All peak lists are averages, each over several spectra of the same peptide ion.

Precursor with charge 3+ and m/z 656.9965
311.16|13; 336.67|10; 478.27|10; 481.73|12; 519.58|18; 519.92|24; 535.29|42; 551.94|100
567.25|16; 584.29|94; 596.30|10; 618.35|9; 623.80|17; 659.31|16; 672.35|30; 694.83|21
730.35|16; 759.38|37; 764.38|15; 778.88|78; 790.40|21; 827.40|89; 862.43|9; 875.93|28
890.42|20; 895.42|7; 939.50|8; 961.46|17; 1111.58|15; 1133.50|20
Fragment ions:
  311.16 int PAAA
  336.67 y(6)++
  478.27 y(4)+
  535.29 y(5)+
  551.94 y(17)+++
  567.25 y(11)++
  584.29 y(18)+++
  623.80 y(12)++
  659.31 y(13)++
  672.35 y(6)+
  694.83 y(14)++
  730.35 y(15)++
  759.38 y(7)+
  778.88 y(16)++
  827.40 y(17)++
  875.93 y(18)++
  890.42 y(8)+
  961.46 y(9)+
  1133.50 y(11)+
Putative peptide: FAPPPAAALGDAMSHGFGVR (high)
PTMs: none
Calculated mass: 1967.9676 Da
Backbone bonds with an ion: 14 of 19
Residues whose order the peaks leave open: F1-A2, G10-D11, F17-R20

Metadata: This sample is of Zea mays origin. Fragmentation was carried out by CID.